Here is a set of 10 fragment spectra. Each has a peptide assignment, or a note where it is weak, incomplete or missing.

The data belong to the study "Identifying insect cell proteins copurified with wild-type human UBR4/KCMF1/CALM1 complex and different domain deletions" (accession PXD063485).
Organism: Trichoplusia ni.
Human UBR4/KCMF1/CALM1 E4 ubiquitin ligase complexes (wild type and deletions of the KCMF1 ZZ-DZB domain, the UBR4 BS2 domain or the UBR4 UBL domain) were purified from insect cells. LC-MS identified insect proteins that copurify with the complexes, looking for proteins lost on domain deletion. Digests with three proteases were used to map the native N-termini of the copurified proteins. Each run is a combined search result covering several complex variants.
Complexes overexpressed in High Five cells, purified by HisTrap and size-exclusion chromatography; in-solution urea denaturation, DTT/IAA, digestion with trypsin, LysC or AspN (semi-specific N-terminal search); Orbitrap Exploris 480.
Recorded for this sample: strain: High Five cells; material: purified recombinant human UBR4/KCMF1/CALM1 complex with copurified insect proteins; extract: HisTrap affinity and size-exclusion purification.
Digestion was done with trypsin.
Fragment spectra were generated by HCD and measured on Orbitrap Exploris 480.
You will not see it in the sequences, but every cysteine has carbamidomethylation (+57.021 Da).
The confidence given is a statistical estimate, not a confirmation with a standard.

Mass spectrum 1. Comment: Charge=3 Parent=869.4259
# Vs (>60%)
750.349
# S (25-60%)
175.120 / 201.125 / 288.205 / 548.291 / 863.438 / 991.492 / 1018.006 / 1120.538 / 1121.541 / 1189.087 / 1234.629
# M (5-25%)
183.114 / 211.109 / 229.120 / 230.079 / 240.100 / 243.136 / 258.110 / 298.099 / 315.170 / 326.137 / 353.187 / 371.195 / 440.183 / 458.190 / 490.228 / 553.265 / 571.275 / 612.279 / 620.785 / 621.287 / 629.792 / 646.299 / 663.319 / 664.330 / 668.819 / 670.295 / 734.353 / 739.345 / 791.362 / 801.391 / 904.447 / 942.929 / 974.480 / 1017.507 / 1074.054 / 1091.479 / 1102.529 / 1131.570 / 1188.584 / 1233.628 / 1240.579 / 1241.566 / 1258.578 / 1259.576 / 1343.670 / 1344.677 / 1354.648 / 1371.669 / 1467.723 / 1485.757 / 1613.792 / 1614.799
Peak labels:
* 175.12 = y1 +R
* 288.21 = y2 +I
* 548.29 = y4 +ME
* 663.32 = y5 +D
* 750.35 = y6 +S
* 863.44 = y7 +I
* 991.49 = y8 +Q
* 1120.54 = y9 +E
* 1233.63 = y10 +I
* 1017.51 = y17²⁺
* 1074.05 = y18²⁺ +L
* 1188.58 = y20²⁺ +DN
* 229.12 = b2 +EV
* 458.19 = b4 +DN
* 571.28 = b5 +L
* 1258.58 = b11
* 629.79 = b11²⁺
* 1371.67 = b12 +L
* 1613.79 = b14 +IE
* 1102.53 = y9-H2O
* 211.11 = b2-H2O
* 326.14 = b3-H2O
* 440.18 = b4-H2O
* 553.27 = b5-H2O
* 620.79 = b11-H2O²⁺
* 1467.72 = b13-NH3
* 201.13 = a2
* 1343.67 = a12
* 230.08 = internal DN
* 240.10 = internal EQ-H2O
* 243.14 = internal IE
* 258.11 = internal EQ
* 315.17 = internal NLS
* 353.19 = internal IEQ-H2O
* 371.20 = internal IEQ
* 621.29 = b11-H2O²⁺ 13C
* 1018.01 = y17²⁺ 13C
* 1121.54 = y9 13C
* 1189.09 = y20²⁺ 13C
* 1234.63 = y10 13C
* 1259.58 = b11 13C
* 1344.68 = a12 13C
* 1614.80 = b14 13C
First choice: EVDNLSNRENSLIEQISDMEIR with an M+2 precursor - secure
Mods: none; Backbone bonds with an ion: 13 of 21; Protein's organism: Trichoplusia ni

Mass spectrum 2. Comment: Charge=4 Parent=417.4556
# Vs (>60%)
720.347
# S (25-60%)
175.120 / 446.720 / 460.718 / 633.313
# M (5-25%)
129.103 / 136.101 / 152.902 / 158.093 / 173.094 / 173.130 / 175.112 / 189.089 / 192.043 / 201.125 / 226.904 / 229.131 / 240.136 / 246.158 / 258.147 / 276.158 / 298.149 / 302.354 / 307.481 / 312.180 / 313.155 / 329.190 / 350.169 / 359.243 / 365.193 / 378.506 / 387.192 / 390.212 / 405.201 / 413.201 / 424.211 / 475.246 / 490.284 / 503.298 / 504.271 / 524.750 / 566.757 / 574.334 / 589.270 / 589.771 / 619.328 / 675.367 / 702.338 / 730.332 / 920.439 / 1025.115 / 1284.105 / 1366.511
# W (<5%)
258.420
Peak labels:
* 175.12 = y1 +R
* 246.16 = y2 +A
* 359.24 = y3 +L
* 490.28 = y4 +M
* 619.33 = y5 +E
* 258.15 = b2 +EK
* 387.19 = b3 +E
* 460.72 = b7²⁺
* 307.48 = b7³⁺
* 524.75 = b8²⁺ +Q
* 350.17 = b8³⁺
* 589.27 = b9²⁺ +E
* 158.09 = y1-NH3
* 229.13 = y2-NH3
* 365.19 = y6-H2O²⁺
* 240.14 = b2-H2O
* 413.20 = precursor-NH3⁴⁺
* 589.77 = b9²⁺ 13C
First choice: EKEE[Dehydrated]REHQEMLAR - uncertain / EKEERE[Dehydrated]HQEMLAR - uncertain / EKE[Dehydrated]EREHQEMLAR - outside chance
Positional isomers that this scan does not fully resolve.
Protein's organism: Trichoplusia ni

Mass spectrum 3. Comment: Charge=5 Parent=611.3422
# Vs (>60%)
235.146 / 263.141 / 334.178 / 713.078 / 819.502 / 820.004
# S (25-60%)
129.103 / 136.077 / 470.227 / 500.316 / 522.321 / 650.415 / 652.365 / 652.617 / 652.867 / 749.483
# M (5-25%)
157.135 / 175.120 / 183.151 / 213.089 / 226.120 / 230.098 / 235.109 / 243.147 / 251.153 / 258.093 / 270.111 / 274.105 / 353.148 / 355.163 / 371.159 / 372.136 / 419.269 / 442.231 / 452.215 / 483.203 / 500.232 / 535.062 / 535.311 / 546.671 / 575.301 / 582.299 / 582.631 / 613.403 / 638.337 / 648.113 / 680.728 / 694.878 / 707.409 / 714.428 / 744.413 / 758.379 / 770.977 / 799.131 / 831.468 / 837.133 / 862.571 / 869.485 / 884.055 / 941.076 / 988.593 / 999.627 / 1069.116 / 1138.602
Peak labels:
* 175.12 = y1 +R
* 522.32 = y4 +PHI
* 650.42 = y5 +K
* 749.48 = y6 +V
* 862.57 = y7 +L
* 999.63 = y8 +H
* 500.32 = y8²⁺
* 613.40 = y10²⁺ +LI
* 714.43 = y12²⁺ +SD
* 770.98 = y13²⁺ +L
* 819.50 = y14²⁺ +P
* 546.67 = y14³⁺
* 680.73 = y17³⁺ +CNK
* 1069.12 = y18²⁺ +P
* 713.08 = y18³⁺
* 837.13 = y22³⁺
* 869.49 = y23³⁺ +P
* 263.14 = b2 +VY
* 334.18 = b3 +A
* 235.15 = a2
* 213.09 = internal PN[Deamidated]
* 230.10 = internal PC-CO
* 235.11 = internal YA
* 243.15 = internal NK
* 251.15 = internal IH
* 258.09 = internal PC
* 270.11 = internal PN[Deamidated]G
* 274.11 = internal N[Deamidated]GT
* 371.16 = internal PN[Deamidated]GT
* 372.14 = internal PCN
* 470.23 = internal PN[Deamidated]GTV
* 500.23 = internal PCNK
* 136.08 = immonium Y
* 820.00 = y14²⁺ 13C
First choice: VYALPN[Deamidated]GTVPCNKPLSDLIHLVKPHIR - probable / VYALPNGTVPCNKPLSDLIHLVKPHIR with an M+1 precursor - outside chance
Deamidation and a 13C precursor both add about 1 Da.
Mods: deamidation on N6; Precursor mass error: +1.8 ppm; Backbone bonds with an ion: 16 of 26; Protein's organism: Trichoplusia ni

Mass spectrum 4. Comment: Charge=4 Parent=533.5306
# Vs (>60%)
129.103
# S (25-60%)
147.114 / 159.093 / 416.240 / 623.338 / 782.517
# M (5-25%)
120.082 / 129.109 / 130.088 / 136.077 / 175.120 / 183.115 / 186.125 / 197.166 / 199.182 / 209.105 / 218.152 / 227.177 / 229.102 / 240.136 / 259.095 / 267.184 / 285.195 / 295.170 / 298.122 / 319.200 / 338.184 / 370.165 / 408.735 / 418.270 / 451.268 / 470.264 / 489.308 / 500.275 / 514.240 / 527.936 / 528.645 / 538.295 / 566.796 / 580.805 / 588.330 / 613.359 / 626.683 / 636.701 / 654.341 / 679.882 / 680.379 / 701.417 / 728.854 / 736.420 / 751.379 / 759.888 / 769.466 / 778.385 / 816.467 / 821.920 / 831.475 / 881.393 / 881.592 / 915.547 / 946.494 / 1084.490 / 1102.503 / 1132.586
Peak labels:
* 147.11 = y1 +K
* 218.15 = y2 +A
* 319.20 = y3 +T
* 418.27 = y4 +V
* 489.31 = y5 +A
* 580.81 = y11²⁺
* 654.34 = y12²⁺ +F
* 759.89 = y14²⁺ +QT[Dehydrated]
* 500.28 = b4
* 613.36 = b5 +L
* 821.92 = b14²⁺
* 129.10 = y1-H2O
* 130.09 = y1-NH3
* 751.38 = y14-NH3²⁺
* 240.14 = b2-H2O
* 370.17 = b3-NH3
* 120.08 = immonium F
First choice: KEELLQT[Dehydrated]FAREDEAAVTAK - probable
Mods: dehydration on T7; Precursor mass error: -1.1 ppm; Backbone bonds with an ion: 9 of 18; Protein's organism: Trichoplusia ni

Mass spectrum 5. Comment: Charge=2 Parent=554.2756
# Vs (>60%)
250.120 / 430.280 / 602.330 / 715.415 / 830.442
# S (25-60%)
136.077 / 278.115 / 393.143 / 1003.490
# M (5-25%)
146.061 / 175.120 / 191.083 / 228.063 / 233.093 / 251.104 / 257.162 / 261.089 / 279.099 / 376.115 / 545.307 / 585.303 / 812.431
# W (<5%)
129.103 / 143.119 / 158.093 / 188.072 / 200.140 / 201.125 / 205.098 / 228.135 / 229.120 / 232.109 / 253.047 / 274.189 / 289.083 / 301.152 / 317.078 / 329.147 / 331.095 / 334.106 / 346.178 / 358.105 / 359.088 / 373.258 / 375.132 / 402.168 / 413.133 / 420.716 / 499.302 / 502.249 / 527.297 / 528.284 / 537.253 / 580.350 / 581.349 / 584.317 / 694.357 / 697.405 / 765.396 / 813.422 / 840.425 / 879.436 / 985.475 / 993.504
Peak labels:
* 175.12 = y1 +R
* 274.19 = y2 +V
* 373.26 = y3 +V
* 430.28 = y4 +G
* 545.31 = y5 +N[Deamidated]
* 602.33 = y6 +G
* 715.42 = y7 +L
* 830.44 = y8 +D
* 993.50 = y9 +Y
* 278.12 = b2 +NY
* 393.14 = b3 +D
* 158.09 = y1-NH3
* 257.16 = y2-NH3
* 528.28 = y5-NH3
* 585.30 = y6-NH3
* 812.43 = y8-H2O
* 813.42 = y8-NH3
* 261.09 = b2-NH3
* 375.13 = b3-H2O
* 376.12 = b3-NH3
* 250.12 = a2
* 201.13 = internal DL-CO
* 229.12 = internal DL
* 251.10 = internal YD-CO
* 279.10 = internal YD
* 329.15 = internal GN[Deamidated]GV
* 136.08 = immonium Y
First choice: NYDLGN[Deamidated]GVVR - secure
Mods: deamidation on N6; Precursor mass error: +0.9 ppm; Backbone bonds with an ion: 9 of 9; Protein's organism: Trichoplusia ni

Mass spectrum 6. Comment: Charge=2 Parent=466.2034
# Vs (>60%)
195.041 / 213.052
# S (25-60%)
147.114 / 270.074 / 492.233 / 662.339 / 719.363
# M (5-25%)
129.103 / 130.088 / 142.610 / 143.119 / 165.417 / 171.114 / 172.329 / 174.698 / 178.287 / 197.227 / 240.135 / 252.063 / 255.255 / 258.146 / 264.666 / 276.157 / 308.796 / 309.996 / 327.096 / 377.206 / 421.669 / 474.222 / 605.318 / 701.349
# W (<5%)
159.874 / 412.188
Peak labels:
* 147.11 = y1 +K
* 276.16 = y2 +E
* 377.21 = y3 +T
* 492.23 = y4 +D
* 605.32 = y5 +I
* 662.34 = y6 +G
* 719.36 = y7 +G
* 213.05 = b2 +DN[Ammonia-loss]
* 270.07 = b3 +G
* 327.10 = b4 +G
* 129.10 = y1-H2O
* 130.09 = y1-NH3
* 258.15 = y2-H2O
* 474.22 = y4-H2O
* 701.35 = y7-H2O
* 195.04 = b2-H2O
* 252.06 = b3-H2O
* 143.12 = internal GI-CO
* 171.11 = internal GI
First choice: DN[Ammonia-loss]GGIDTEK - favoured

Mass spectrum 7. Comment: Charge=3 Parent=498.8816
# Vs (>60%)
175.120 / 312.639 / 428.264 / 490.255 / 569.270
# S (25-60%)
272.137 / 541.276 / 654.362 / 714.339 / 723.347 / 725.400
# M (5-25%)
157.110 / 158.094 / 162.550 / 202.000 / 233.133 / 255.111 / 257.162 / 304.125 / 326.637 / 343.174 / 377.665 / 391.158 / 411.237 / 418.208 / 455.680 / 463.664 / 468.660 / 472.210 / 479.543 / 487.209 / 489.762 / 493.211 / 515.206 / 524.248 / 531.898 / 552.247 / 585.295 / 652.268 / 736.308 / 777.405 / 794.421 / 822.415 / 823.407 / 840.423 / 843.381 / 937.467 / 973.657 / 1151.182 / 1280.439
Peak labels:
* 175.12 = y1 +R
* 472.21 = y3 +CH
* 585.30 = y4 +L
* 714.34 = y5 +E
* 843.38 = y6 +E
* 515.21 = b4
* 652.27 = b5 +H
* 326.64 = b5²⁺
* 391.16 = b6²⁺ +E
* 455.68 = b7²⁺ +E
* 157.11 = y1-H2O
* 158.09 = y1-NH3
* 487.21 = a4
* 493.21 = precursor-NH3³⁺
First choice: CRSQ[Ammonia-loss]HEELCHR - favoured

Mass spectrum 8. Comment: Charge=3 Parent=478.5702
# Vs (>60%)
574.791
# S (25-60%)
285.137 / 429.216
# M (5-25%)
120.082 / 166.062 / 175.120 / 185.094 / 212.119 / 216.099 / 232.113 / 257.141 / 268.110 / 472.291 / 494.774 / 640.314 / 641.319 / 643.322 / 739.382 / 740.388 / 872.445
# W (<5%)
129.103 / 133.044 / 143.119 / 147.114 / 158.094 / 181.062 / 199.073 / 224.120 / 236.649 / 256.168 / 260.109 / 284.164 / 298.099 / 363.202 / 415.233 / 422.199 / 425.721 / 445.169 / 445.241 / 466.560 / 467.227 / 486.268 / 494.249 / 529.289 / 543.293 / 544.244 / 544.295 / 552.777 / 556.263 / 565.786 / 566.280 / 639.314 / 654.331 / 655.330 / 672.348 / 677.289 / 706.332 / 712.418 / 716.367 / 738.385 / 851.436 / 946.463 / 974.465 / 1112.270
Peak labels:
* 175.12 = y1 +R
* 472.29 = y4 +PTV
* 236.65 = y4²⁺
* 445.24 = y7²⁺ +CTR
* 494.77 = y8²⁺ +V
* 574.79 = y9²⁺ +C
* 643.32 = y10²⁺ +H
* 429.22 = y10³⁺
* 285.14 = b2 +FH
* 445.17 = b3 +C
* 544.24 = b4 +V
* 158.09 = y1-NH3
* 712.42 = y6-NH3
* 872.45 = y7-NH3
* 486.27 = y8-NH3²⁺
* 565.79 = y9-H2O²⁺
* 566.28 = y9-NH3²⁺
* 257.14 = a2
* 232.11 = internal CV-CO
* 260.11 = internal CV
* 298.10 = internal HC
* 120.08 = immonium F
* 133.04 = immonium C(cam)
First choice: FHCVCTRPTVR with an M+1 precursor - secure
Mods: only the fixed ones; Backbone bonds with an ion: 6 of 10; Protein's organism: Trichoplusia ni

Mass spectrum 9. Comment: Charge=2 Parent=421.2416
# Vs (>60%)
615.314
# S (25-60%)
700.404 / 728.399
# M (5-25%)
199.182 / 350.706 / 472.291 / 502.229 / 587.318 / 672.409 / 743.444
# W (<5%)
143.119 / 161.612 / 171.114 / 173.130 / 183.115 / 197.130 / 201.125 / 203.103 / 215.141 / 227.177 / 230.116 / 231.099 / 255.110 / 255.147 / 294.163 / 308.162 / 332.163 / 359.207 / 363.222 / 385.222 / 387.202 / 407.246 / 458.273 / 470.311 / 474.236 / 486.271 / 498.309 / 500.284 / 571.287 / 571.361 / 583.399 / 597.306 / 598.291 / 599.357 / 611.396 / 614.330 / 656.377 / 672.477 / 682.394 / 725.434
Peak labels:
* 387.20 = y3 +DPR
* 500.28 = y4 +L
* 615.31 = y5 +D
* 308.16 = y5²⁺
* 728.40 = y6 +L
* 227.18 = b2 +LL
* 255.15 = y2-NH3
* 597.31 = y5-H2O
* 598.29 = y5-NH3
* 199.18 = a2
First choice: LLDLDPR - uncertain / LLIDRDP - outside chance
The evidence is split between these peptides.

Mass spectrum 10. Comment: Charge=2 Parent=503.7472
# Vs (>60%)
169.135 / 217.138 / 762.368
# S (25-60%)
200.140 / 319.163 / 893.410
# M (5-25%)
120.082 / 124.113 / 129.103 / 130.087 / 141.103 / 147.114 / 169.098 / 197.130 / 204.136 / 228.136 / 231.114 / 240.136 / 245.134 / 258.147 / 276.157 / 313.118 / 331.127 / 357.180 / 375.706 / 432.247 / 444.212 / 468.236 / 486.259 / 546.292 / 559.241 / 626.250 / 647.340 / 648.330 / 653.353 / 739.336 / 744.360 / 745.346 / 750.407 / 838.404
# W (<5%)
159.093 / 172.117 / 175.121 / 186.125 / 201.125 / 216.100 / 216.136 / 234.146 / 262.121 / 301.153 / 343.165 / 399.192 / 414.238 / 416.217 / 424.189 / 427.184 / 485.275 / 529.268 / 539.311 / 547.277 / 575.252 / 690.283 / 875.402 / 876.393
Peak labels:
* 147.11 = y1 +K
* 204.14 = y2 +G
* 319.16 = y3 +D
* 432.25 = y4 +I
* 546.29 = y5 +N
* 647.34 = y6 +T
* 762.37 = y7 +N[Deamidated]
* 893.41 = y8 +M
* 245.13 = b2 +IM
* 575.25 = b5 +N[Deamidated]TN
* 129.10 = y1-H2O
* 130.09 = y1-NH3
* 186.13 = y2-H2O
* 301.15 = y3-H2O
* 414.24 = y4-H2O
* 529.27 = y5-NH3
* 744.36 = y7-H2O
* 745.35 = y7-NH3
* 875.40 = y8-H2O
* 217.14 = a2
* 200.14 = internal NI-CO
* 216.10 = internal TN
* 228.14 = internal NI
* 313.12 = internal N[Deamidated]TN-H2O
* 331.13 = internal N[Deamidated]TN
* 343.17 = internal NID
* 444.21 = internal N[Deamidated]TNI
First choice: IMN[Deamidated]TNIDGK - favoured / IMNTN[Deamidated]IDGK - outside chance
Positional isomers that this scan does not fully resolve.
Protein's organism: Trichoplusia ni